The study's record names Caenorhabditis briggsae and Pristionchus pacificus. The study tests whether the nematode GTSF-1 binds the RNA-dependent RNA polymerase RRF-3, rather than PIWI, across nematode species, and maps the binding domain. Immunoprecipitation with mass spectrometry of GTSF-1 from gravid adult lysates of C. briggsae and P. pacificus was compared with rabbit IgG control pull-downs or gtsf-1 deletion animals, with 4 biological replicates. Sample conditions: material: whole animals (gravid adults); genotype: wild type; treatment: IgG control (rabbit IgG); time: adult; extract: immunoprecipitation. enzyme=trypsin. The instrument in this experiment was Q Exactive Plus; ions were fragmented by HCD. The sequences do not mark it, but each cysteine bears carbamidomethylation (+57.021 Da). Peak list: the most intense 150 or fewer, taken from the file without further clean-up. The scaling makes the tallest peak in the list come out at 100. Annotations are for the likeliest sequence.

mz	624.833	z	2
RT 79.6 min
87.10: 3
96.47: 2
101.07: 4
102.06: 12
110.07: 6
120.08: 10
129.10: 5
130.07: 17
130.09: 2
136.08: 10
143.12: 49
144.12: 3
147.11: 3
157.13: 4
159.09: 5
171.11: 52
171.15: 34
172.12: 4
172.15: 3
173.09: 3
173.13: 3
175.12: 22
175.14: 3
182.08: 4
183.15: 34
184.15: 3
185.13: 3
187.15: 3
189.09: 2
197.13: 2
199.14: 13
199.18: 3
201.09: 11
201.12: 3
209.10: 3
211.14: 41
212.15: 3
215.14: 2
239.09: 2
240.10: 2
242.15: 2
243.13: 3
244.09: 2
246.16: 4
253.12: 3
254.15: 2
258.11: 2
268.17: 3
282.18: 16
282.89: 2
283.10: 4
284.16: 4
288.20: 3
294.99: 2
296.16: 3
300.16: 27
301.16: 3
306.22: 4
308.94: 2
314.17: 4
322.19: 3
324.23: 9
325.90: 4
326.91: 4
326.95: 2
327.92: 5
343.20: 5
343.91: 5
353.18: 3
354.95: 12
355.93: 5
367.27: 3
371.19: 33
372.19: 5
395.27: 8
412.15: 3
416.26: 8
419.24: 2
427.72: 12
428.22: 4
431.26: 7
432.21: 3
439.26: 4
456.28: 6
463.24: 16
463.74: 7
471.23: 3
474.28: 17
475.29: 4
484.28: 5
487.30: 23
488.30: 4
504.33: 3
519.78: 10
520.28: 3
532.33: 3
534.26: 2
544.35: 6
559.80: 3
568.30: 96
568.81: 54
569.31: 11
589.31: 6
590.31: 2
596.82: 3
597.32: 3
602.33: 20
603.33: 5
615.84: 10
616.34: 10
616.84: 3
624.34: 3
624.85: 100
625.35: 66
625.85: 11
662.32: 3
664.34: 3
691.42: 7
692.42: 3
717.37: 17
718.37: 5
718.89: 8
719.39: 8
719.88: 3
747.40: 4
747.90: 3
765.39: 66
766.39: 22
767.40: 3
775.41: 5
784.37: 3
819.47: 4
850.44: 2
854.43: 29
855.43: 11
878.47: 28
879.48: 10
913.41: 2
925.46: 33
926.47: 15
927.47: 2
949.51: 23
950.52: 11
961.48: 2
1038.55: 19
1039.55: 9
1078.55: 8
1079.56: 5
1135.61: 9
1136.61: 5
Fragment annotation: 102.06 imm(E), 136.08 imm(Y), 143.12 a2, 144.12 a2+i, 171.11 b2, 172.12 b2+i, 175.12 y1, 242.15 internal AGL, 244.09 internal DAG, 246.16 y2, 296.16 internal LEA-H2O, 300.16 b3, 301.16 b3+i, 314.17 internal LEA, 343.20 a4, 353.18 b4-H2O, 371.19 b4, 372.19 b4+i, 416.26 y4, 456.28 a5, 484.28 b5, 487.30 y5, 488.30 y5+i, 602.33 y6, 603.33 y6+i, 765.39 y7, 766.39 y7+i, 767.40 y7+2i, 878.47 y8, 879.48 y8+i, 949.51 y9, 950.52 y9+i, 1078.55 y10, 1079.56 y10+i
Matches:
1. GLEAIYDAGLAR (confident)
Modifications: none
Formula: C55H89N15O18
Monoisotopic mass: 1247.6510 Da
Matched intensity: 32%
Bonds covered: 9 of 11
Protein: NADP-dependent oxidoreductase domain-containing protein (WBGene00304265, A0A8R1V778)
Neutral mass: 1247.651 Da
Order not shown by the fragments: G1-L2, G9-L10